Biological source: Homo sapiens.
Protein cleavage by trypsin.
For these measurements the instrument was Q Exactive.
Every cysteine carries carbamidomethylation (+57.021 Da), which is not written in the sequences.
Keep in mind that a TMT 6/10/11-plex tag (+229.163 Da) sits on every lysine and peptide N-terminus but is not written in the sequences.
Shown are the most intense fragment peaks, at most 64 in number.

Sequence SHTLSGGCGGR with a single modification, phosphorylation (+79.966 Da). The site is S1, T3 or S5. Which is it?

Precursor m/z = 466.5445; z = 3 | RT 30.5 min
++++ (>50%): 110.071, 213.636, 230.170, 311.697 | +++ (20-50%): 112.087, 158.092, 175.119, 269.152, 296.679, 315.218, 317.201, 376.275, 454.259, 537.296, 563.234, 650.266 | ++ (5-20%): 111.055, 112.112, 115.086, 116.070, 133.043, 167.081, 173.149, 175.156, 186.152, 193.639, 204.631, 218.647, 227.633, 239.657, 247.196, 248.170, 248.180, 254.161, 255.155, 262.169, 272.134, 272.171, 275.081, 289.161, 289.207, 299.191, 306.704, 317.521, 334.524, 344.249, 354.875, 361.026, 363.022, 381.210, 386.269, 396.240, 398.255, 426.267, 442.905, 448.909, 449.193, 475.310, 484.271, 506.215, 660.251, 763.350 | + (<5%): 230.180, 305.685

So it is T3: SHT[Phospho]LSGGCGGR. What is seen for b2++ at 227.633, b1 at 317.201 and b2 at 454.259 fits T3 and does not fit S1. The observation of y7 at 650.266 and y8 at 763.350 is consistent with T3 and inconsistent with S5.

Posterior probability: 99%
Peak annotations: 110.07: imm(H) | 112.09: imm(R-NH3) | 133.04: imm(C(cam)) | 158.09: y1-NH3 | 175.12: y1 | 227.63: b2++ | 230.17: whole tag | 269.15: b3-H3PO4++ | 272.13: y3-NH3 | 275.08: int. GGC | 289.16: y3 | 289.21: a1 | 317.20: b1 | 426.27: a2 | 449.19: y4 | 454.26: b2 | 506.22: y5 | 537.30: b3-H3PO4 | 563.23: y6 | 650.27: y7 | 763.35: y8